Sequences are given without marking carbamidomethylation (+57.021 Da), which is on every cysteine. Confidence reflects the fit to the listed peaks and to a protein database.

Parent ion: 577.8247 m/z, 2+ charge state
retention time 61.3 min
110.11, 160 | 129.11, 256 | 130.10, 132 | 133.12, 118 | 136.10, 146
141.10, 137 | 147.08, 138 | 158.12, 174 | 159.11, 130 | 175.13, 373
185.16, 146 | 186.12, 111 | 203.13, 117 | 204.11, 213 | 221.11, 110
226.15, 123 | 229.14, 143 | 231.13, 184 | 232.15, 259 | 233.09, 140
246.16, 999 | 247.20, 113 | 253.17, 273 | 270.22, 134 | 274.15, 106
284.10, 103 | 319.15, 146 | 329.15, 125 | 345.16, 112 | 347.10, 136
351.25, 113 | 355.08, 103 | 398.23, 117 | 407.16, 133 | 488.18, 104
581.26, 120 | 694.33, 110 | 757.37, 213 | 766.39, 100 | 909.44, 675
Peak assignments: y2 246.16 | b7 909.44 | y1 175.13 | b2-NH3 253.17 | y6 757.37 | y1-NH3 158.12 | y2-NH3 229.14 | b2 270.22 | W immonium 159.11 | b3 398.23
Likeliest peptide: LRQPWIDAR
Estimated probability: 99%
Calculated monoisotopic mass: 1153.6356 Da
Mass error: -0.7 ppm
Explained intensity: 44%
Cleavages seen: 4 of 8
Protein's organism: Escherichia coli
Order not shown by the fragments: L1-R2, P4-D7

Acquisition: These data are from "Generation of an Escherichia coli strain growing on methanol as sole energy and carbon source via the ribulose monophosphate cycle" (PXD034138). Taxonomy: Escherichia coli. Conditions of this sample: material: cells. The enzyme used for digestion was trypsin. For these measurements the instrument was Orbitrap Fusion Lumos. Fragment masses are of low resolution, good to about 0.5 m/z.